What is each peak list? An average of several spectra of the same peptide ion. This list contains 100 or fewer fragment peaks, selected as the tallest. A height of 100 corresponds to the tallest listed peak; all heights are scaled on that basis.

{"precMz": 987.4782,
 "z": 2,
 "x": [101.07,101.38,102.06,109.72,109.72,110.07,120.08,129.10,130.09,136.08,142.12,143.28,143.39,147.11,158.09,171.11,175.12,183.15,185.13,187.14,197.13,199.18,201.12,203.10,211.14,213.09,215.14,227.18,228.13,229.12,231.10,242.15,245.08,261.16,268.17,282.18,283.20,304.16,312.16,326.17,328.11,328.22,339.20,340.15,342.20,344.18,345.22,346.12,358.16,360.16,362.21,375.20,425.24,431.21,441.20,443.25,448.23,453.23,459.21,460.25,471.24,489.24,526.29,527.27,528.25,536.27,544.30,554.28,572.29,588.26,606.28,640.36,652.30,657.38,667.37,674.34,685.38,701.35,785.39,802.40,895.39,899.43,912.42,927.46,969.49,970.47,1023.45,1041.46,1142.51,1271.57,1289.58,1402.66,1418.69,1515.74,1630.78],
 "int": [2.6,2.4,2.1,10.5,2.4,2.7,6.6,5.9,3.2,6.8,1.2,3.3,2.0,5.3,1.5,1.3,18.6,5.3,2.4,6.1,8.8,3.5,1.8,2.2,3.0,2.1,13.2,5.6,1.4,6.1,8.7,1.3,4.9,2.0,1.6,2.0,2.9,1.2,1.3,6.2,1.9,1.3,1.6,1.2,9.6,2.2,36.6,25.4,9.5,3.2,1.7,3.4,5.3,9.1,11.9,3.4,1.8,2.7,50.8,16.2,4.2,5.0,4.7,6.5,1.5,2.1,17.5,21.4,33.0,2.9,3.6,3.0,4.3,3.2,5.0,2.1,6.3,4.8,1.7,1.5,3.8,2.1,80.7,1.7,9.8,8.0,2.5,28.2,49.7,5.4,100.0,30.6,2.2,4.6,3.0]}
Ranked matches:
1. ITEDLIFTEPYYNAER, high
Explained intensity: 77%
Bonds covered: 13 of 15
Order taken from the database: I1-T2, P10-Y11
What each peak is: [(102.06, "Imm-E"), (120.08, "Imm-F"), (136.08, "Imm-Y"), (158.09, "y(1)-17"), (175.12, "y(1)"), (187.14, "a(2)"), (197.13, "b(2)-18"), (199.18, "LI-28 internal"), (201.12, "DL-28 internal"), (203.10, "TE-28 internal"), (213.09, "TE-18 internal"), (215.14, "b(2)"), (227.18, "LI internal"), (229.12, "DL internal"), (231.10, "TE internal"), (245.08, "ED internal"), (261.16, "IF internal"), (304.16, "y(2)"), (326.17, "b(3)-18"), (328.11, "TED-18 internal"), (340.15, "EDL-18 internal"), (342.20, "DLI internal"), (344.18, "b(3)"), (346.12, "TED internal"), (358.16, "EDL internal"), (362.21, "IFT internal"), (375.20, "y(3)"), (431.21, "a(4)"), (441.20, "b(4)-18"), (459.21, "b(4)"), (471.24, "EDLI internal"), (489.24, "y(4)"), (544.30, "a(5)"), (554.28, "b(5)-18"), (572.29, "b(5)"), (652.30, "y(5)"), (657.38, "a(6)"), (667.37, "b(6)-18"), (685.38, "b(6)"), (895.39, "y(7)-17"), (912.42, "y(7)"), (1023.45, "y(8)-18"), (1041.46, "y(8)"), (1142.51, "y(9)"), (1271.57, "y(10)-18"), (1289.58, "y(10)"), (1402.66, "y(11)"), (1515.74, "y(12)"), (1630.78, "y(13)")]

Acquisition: Sample source (organism): Escherichia coli. Tandem mass spectra were obtained by HCD.